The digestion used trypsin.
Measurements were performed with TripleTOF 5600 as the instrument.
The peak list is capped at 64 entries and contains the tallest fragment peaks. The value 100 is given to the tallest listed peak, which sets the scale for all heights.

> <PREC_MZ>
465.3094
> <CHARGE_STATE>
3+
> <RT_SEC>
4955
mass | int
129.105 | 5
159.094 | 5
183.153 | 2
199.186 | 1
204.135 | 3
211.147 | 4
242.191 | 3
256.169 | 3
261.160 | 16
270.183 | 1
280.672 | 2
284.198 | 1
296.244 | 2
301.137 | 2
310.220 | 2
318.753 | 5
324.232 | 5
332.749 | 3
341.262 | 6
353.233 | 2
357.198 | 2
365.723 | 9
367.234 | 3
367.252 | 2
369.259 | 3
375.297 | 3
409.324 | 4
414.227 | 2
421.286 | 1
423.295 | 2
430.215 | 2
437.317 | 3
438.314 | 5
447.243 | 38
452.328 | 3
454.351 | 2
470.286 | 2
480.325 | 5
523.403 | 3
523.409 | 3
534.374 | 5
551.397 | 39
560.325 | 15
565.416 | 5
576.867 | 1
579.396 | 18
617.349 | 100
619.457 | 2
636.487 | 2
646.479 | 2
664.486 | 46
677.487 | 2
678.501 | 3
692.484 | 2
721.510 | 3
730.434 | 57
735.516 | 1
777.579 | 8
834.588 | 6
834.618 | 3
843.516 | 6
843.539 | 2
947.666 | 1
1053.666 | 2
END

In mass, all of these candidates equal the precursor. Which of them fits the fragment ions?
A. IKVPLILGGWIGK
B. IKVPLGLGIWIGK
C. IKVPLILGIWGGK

Which one? C, IKVPLILGIWGGK. For the b and y ions, the match counts are 13 for A, 8 for B and 16 for C.

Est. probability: 0.99
Interpreted peaks:
mz,ion
129.105,y1-18
159.094,Imm-W
204.135,y2
211.147,b4-17^2
242.191,b2
261.160,y3
280.672,y5^2
284.198,int ILG
324.232,b3-17
332.749,b6^2
341.262,b3
357.198,int GIW
365.723,y7^2
421.286,b4-17
430.215,y4-17
437.317,int PLIL
438.314,b4
447.243,y4
470.286,y9-17^2
523.403,a5
534.374,b5-17
551.397,b5
560.325,y5
576.867,y11^2
617.349,y6
636.487,a6
646.479,b6-18
664.486,b6
730.434,y7
777.579,b7
834.588,b8
843.516,y8
947.666,b9
1053.666,y10